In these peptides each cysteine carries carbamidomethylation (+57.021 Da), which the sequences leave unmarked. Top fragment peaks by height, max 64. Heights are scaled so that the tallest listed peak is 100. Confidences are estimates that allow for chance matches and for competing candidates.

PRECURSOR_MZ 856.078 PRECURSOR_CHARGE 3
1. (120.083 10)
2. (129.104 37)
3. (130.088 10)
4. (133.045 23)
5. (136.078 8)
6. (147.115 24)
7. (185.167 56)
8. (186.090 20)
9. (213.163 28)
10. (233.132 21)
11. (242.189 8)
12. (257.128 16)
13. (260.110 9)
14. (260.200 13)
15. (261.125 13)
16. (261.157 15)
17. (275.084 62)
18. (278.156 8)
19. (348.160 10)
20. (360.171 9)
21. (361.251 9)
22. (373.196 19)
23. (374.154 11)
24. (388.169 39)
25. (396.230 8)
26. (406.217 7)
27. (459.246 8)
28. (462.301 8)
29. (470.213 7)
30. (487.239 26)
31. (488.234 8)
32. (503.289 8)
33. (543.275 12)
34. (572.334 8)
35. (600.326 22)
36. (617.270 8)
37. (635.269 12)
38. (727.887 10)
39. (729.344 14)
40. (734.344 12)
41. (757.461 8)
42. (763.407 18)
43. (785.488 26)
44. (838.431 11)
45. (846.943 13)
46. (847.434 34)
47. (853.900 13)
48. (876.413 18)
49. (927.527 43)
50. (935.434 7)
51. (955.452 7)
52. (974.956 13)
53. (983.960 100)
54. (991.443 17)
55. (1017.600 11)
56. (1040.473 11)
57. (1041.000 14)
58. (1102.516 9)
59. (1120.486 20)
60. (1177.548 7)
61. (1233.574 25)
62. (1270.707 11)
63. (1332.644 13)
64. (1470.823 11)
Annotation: F immonium = 120.08, y1-H2O = 129.10, y1-NH3 = 130.09, C(cam) immonium = 133.05, Y immonium = 136.08, y1 = 147.12, a2 = 185.17, b2 = 213.16, internal PY-CO = 233.13, internal VC = 260.11, internal PY = 261.13, internal CN = 275.08, y2 = 278.16, internal PYS = 348.16, b3 = 373.20, internal VCN = 374.15, internal CNL = 388.17, y3 = 406.22, a4 = 459.25, b4-NH3 = 470.21, b4 = 487.24, y4 = 543.28, a5 = 572.33, b5 = 600.33, y6 = 729.34, y15++ = 853.90, y7 = 876.41, y16++ = 935.43, y17-H2O++ = 974.96, y17++ = 983.96, y8 = 991.44, y9 = 1120.49, y20++ = 1177.55, y10 = 1233.57, y11 = 1332.64
Rank 1: IVCNLPYSGTEVLEDFGEHQMK 99%
Formula: C112H172N28O37S2
Monoisotopic mass: 2565.1880 Da
Intensity explained: 65%
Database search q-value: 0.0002
Protein match: Phosphopentomutase (deoB, A0AAW9K3T7)
Residues: 122-143
Probably co-isolated: KLSLTEIPVIDEINK (2+), giving b2 = 242.19, y2 = 261.16, y4 = 503.29, b7 = 785.49, y8 = 927.53, y11 = 1270.71, y13 = 1470.82

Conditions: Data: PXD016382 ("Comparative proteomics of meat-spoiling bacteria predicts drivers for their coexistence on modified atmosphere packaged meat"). Proteolysis: trypsin. Which instrument and fragmentation? Q Exactive HF-X and HCD.